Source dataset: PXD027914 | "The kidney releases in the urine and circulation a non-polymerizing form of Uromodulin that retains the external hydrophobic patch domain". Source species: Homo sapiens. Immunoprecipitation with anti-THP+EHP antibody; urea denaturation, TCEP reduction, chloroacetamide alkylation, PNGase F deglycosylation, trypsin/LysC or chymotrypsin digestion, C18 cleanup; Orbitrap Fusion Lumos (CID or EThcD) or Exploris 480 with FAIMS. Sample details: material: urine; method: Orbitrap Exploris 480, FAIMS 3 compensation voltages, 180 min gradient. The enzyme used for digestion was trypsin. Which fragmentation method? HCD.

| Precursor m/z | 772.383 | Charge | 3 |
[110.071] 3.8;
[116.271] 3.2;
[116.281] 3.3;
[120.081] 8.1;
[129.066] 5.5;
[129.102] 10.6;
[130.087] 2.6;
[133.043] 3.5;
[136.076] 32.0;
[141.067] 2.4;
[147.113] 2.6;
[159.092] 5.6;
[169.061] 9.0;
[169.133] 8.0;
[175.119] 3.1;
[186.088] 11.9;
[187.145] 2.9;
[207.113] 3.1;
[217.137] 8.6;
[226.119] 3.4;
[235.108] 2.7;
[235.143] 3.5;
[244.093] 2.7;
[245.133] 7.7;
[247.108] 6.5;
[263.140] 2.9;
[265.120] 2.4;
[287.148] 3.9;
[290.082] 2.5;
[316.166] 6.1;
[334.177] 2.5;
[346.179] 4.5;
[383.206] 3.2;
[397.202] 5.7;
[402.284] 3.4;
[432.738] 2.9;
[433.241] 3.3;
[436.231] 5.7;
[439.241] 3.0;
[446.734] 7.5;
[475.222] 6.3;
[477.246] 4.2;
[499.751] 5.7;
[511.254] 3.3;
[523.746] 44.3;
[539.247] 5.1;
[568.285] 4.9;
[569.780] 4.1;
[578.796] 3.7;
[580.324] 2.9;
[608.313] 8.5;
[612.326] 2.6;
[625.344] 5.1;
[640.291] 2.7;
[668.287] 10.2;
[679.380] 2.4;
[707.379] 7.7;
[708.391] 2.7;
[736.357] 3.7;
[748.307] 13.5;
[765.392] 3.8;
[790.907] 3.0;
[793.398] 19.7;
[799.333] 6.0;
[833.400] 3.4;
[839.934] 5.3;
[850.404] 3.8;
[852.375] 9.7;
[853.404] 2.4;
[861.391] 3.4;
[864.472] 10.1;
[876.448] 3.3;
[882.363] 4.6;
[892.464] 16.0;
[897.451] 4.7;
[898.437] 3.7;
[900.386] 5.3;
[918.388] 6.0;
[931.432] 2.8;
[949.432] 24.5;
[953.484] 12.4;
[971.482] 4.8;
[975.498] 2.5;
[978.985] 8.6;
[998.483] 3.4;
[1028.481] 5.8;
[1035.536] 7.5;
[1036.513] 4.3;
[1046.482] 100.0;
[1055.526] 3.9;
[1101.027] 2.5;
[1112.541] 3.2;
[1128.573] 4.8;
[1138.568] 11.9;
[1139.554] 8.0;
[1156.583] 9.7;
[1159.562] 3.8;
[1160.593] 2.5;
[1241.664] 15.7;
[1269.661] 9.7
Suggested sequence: GQPREPQVYTLPPSQEEMTK, 0.99
Mods: none; Matched intensity: 62%; From protein: Immunoglobulin heavy constant gamma 4 (IGHG4, P01861); Protein positions: 221-240; Organism: Homo sapiens; Precursor neutral mass: 2314.127 Da; Residues whose order the peaks leave open: G1-Q2, P3-R4, P6-Q7, S14-Q15, E16-T19
Peak labels:
mz,ion
129.102,y1-H2O+
130.087,y1-NH3+
136.076,immonium Y
147.113,y1+
169.061,b2-NH3+
186.088,b2+
226.119,internal QP
235.143,internal VY-CO
247.108,internal YT-H2O
263.140,internal VY
265.120,internal YT
383.206,internal PRE
397.202,b7++
439.241,b4+
446.734,b8++
475.222,y8++
523.746,y9++
539.247,internal PPSQE
568.285,b5+
569.780,b10-H2O++
578.796,b10++
608.313,internal PREPQ
668.287,internal PPSQEE
793.398,b7+
839.934,b15++
852.375,y7+
864.472,a8+
892.464,b8+
931.432,y8-H2O+
949.432,y8+
1028.481,y9-H2O+
1046.482,y9+
1055.526,b9+
1138.568,b10-H2O+
1139.554,b10-NH3+
1156.583,b10+
1159.562,y10+
1241.664,a11+
1269.661,b11+